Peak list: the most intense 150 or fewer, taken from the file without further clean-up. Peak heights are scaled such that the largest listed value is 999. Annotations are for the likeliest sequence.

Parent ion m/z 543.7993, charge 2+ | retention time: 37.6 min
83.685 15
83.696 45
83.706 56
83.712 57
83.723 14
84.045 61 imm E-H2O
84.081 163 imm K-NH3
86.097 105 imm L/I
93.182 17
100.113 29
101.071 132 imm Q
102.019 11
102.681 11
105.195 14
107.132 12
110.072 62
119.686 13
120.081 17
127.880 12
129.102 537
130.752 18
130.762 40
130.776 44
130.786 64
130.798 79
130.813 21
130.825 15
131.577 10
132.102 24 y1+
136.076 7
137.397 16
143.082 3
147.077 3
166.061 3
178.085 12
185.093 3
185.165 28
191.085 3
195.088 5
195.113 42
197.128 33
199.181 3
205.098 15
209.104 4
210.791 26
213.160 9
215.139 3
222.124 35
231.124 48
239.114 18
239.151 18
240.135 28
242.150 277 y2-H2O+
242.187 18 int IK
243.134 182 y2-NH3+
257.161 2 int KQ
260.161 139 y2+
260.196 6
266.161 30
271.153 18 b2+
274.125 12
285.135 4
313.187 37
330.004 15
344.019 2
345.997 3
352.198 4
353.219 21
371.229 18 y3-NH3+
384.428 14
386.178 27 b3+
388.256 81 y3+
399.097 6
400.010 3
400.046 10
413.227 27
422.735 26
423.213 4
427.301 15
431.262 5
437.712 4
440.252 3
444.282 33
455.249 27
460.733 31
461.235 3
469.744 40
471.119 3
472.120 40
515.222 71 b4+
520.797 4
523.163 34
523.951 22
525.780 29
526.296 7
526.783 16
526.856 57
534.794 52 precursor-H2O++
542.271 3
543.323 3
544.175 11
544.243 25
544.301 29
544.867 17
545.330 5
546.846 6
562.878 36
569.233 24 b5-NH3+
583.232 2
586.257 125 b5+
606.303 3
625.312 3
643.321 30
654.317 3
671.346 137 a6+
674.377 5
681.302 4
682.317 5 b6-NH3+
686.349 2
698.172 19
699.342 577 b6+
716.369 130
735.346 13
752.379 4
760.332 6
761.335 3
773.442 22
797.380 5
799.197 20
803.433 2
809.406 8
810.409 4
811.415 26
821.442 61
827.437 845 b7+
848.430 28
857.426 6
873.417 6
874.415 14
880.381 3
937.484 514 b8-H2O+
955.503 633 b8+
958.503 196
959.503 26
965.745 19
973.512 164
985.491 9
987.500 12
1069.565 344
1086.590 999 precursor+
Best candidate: NRDEAIKQL
Confidence: 0.90
Alternatives: -
Modifications: none; Formula: C45H79N15O16; Precursor mass error: +1.0 ppm; Backbone bonds with an ion: 7 of 8; Precursor neutral mass: 1085.584 Da; Order not shown by the fragments: N1-R2
Probable second peptide in the scan: KHFETPSKL [z=2] - y2+ 260.20, b2+ 266.16, b3+ 413.23, y4+ 444.28, b4+ 542.27, y5+ 545.33, b5+ 643.32, y6+ 674.38, y7+ 821.44, y8+ 958.50

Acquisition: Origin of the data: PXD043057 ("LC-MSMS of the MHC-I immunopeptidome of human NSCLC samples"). Sample source (organism): Homo sapiens. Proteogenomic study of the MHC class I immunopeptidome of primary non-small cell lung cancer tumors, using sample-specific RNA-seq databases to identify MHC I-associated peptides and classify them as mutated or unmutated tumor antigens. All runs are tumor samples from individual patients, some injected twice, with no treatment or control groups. Experimental condition: material: lung tumor tissue; clinical group: non-small cell lung carcinoma; extract: MHC class I immunoprecipitation (W6/32), eluted peptides. Undigested sample; no protease applied. Acquired on orbitrap.